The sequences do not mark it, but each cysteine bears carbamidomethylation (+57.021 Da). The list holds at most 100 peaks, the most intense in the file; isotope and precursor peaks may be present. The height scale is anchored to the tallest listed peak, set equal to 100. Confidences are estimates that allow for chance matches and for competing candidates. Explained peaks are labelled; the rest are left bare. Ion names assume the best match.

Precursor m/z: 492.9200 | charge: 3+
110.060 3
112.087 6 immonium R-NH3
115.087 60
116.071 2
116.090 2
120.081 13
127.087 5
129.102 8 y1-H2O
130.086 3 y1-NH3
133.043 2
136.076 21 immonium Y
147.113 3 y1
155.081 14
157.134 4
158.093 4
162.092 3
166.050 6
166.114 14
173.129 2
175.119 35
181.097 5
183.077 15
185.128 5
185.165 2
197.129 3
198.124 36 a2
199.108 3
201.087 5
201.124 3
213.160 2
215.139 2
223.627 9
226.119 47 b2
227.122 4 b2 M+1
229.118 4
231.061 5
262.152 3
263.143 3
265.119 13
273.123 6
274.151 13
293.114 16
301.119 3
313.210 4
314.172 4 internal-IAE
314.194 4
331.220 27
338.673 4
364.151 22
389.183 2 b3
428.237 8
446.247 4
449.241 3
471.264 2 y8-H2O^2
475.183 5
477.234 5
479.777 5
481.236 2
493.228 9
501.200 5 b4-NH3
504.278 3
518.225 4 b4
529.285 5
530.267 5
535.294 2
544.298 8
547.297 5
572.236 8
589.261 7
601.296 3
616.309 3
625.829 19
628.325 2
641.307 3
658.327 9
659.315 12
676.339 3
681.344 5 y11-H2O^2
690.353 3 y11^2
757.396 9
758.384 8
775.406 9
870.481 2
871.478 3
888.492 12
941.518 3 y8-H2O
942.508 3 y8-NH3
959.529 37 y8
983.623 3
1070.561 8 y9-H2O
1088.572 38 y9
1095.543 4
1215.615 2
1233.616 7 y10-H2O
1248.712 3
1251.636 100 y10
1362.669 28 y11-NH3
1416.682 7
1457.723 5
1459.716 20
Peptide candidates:
  (+26.02)-AQYETIAEQNRK (confidence 0.25)
Measured neutral mass: 1475.738 Da

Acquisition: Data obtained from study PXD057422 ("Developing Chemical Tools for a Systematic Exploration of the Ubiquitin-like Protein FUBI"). The biological material was derived from Homo sapiens. Experimental condition: strain: HEK293T; material: cell lysate pulldown; extract: neutravidin affinity pulldown. The protease used was trypsin. Acquisition instrument: Orbitrap Exploris 480. Where isotope peaks gave a fragment's charge, it was converted to its singly charged m/z.